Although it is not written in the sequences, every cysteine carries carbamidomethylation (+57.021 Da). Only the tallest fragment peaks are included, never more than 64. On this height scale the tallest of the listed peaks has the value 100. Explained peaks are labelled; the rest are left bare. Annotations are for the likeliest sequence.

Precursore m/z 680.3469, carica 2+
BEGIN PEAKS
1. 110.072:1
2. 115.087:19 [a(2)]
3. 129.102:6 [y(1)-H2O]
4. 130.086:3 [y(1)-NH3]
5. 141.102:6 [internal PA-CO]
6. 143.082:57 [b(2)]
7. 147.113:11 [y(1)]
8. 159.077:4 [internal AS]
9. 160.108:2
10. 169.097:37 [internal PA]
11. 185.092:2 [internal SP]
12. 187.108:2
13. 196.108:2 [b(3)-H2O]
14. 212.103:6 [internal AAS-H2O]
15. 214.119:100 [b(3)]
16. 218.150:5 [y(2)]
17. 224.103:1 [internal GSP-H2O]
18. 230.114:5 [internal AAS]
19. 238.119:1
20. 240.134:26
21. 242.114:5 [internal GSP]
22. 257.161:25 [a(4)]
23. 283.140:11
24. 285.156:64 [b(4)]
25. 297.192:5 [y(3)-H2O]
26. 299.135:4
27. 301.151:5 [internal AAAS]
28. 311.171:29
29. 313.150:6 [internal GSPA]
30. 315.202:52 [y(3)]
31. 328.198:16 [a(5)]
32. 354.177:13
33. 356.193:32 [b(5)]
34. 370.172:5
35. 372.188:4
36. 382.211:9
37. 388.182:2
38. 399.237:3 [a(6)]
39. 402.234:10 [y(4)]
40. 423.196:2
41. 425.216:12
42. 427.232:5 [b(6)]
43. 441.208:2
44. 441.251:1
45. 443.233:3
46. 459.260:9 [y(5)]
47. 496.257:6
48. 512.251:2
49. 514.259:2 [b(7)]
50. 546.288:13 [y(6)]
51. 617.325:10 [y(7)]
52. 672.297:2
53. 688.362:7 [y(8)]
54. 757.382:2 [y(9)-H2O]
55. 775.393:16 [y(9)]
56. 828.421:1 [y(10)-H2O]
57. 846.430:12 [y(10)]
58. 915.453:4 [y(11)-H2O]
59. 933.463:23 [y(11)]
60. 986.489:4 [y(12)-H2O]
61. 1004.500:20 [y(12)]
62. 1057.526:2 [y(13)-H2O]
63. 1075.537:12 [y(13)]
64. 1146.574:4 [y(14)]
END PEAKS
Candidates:
- AAAAAASASAASGSPAK [0.99]
Precursor error: +0.2 ppm
Explained intensity: 82%
Cleavages seen: 15 of 16
Protein: Late histone H1-like (LOC118278895, A0A9R0DHV2)
Residues: 159-175
Species: Spodoptera frugiperda
Neutral mass: 1358.679 Da

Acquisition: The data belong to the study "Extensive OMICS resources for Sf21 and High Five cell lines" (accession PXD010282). Species in the dataset: Spodoptera frugiperda and Trichoplusia ni. The sample: strain: Sf21; material: cells; extract: tryptic peptides, high pH reversed-phase prefractionated; method: MaxQuant Andromeda peak list, HCD FTMS. The sample was digested using trypsin. These are deconvoluted peaks, so an ion of higher charge, the precursor included, can appear at its 1+ m/z.